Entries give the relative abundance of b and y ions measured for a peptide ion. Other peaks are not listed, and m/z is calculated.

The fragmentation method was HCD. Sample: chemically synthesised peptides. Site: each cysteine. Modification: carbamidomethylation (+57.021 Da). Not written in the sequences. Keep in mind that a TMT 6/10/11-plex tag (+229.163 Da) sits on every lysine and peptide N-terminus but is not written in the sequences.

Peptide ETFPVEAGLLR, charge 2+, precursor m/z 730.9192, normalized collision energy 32
175.119:75.00 <y1>
288.203:5.00 <y2>
359.213:72.02 <b1>
401.287:2.00 <y3>
427.758:3.00 <y8(2+)>
458.309:8.00 <y4>
460.260:54.98 <b2>
529.346:81.98 <y5>
607.329:85.01 <b3>
658.388:8.00 <y6>
704.382:6.00 <b4>
757.457:7.00 <y7>
803.450:34.01 <b5>
854.509:100.00 <y8>
932.493:64.01 <b6>
1001.578:40.99 <y9>
1003.530:16.00 <b7>
1060.551:54.98 <b8>
1102.625:75.98 <y10>
1173.635:33.01 <b9>
1286.719:24.00 <b10>

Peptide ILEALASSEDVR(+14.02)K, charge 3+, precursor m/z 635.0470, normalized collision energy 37
273.700:1.00 <y2(2+)>
323.234:100.00 <y3(2+)>
343.254:18.01 <b1>
376.276:14.00 <y1>
380.748:5.00 <y4(2+)>
456.338:7.00 <b2>
488.785:1.00 <y6(2+)>
532.301:2.00 <y7(2+)>
567.819:3.00 <y8(2+)>
585.381:13.00 <b3>
624.361:3.00 <y9(2+)>
645.461:5.00 <y3>
656.418:17.00 <b4>
659.880:10.00 <y10(2+)>
724.401:8.00 <y11(2+)>
764.433:1.00 <b12(2+)>
769.502:11.00 <b5>
780.943:18.01 <y12(2+)>
840.539:8.00 <b6>
927.571:3.00 <b7>
1063.594:3.00 <y7>
1134.632:3.00 <y8>
1247.716:1.00 <y9>
1258.673:11.00 <b10>
1318.753:2.00 <y10>

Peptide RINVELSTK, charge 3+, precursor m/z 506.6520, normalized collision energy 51
193.639:62.16 <b1(2+)>
307.203:72.95 <b3(2+)>
356.737:16.21 <b4(2+)>
376.276:100.00 <y1>
386.271:51.37 <b1>
421.258:64.84 <b5(2+)>
477.323:59.47 <y2>
477.800:5.40 <b6(2+)>
499.355:13.51 <b2>
564.355:83.79 <y3>
613.398:51.37 <b3>
677.440:21.62 <y4>
712.467:18.92 <b4>
806.482:5.40 <y5>
841.509:37.84 <b5>

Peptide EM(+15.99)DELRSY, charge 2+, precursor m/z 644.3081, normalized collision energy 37
182.081:22.89 <y1>
269.113:30.13 <y2>
359.213:34.94 <b1>
425.214:8.44 <y3>
510.255:9.64 <b6(2+)>
538.298:100.00 <y4>
621.275:27.71 <b3>
667.341:89.16 <y5>
750.318:28.91 <b4>
782.368:20.48 <y6>
863.402:6.02 <b5>
929.403:6.02 <y7>

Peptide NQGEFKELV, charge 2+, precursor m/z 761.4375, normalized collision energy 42
231.170:24.00 <y2>
344.213:100.00 <b1>
472.272:47.00 <b2>
529.293:27.00 <b3>
581.835:20.00 <b6(2+)>
646.356:33.01 <b7(2+)>
658.336:71.00 <b4>
702.898:5.00 <b8(2+)>
717.471:23.00 <y4>
805.404:31.01 <b5>
864.539:18.01 <y5>
993.582:3.00 <y6>
1050.603:13.00 <y7>
1162.662:3.00 <b6>
1178.662:5.00 <y8>

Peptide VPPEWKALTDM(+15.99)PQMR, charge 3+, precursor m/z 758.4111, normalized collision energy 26
175.119:12.07 <y1>
329.239:100.00 <b1>
426.291:1.72 <b2>
531.271:3.45 <y4>
598.366:10.35 <b6(2+)>
633.884:5.17 <b7(2+)>
652.387:8.62 <b4>
678.306:32.76 <y5>
690.426:10.35 <b8(2+)>
718.384:3.45 <y10(2+)>
740.950:5.17 <b9(2+)>
798.464:72.41 <b10(2+)>
811.423:12.07 <y11(2+)>
871.981:6.90 <b11(2+)>
894.381:3.45 <y7>
924.471:3.45 <y13(2+)>
972.997:62.06 <y14(2+)>
984.537:3.45 <b13(2+)>
1050.057:5.17 <b14(2+)>
1078.502:1.72 <y9>

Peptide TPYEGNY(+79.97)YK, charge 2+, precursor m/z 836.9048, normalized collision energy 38
331.218:100.00 <b1>
376.276:58.01 <y1>
539.339:33.01 <y2>
591.334:16.00 <b3>
671.800:8.00 <y8(2+)>
720.377:26.00 <b4>
782.369:18.01 <y3>
891.441:9.00 <b6>
896.412:11.00 <y4>
953.433:37.99 <y5>
1082.476:6.00 <y6>
1134.471:5.00 <b7>
1342.592:41.99 <y8>

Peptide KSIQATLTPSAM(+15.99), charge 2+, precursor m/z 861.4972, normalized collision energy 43
166.053:100.00 <y1>
237.090:62.93 <y2>
324.122:23.45 <y3>
421.175:49.37 <y4>
522.223:2.47 <y5>
544.347:93.79 <b6(2+)>
587.428:48.13 <b1>
600.889:16.05 <b7(2+)>
651.413:4.94 <b8(2+)>
674.460:35.80 <b2>
787.544:24.68 <b3>
915.603:44.45 <b4>
986.640:29.63 <b5>
1087.688:24.68 <b6>
1200.772:6.17 <b7>
1301.819:2.47 <b8>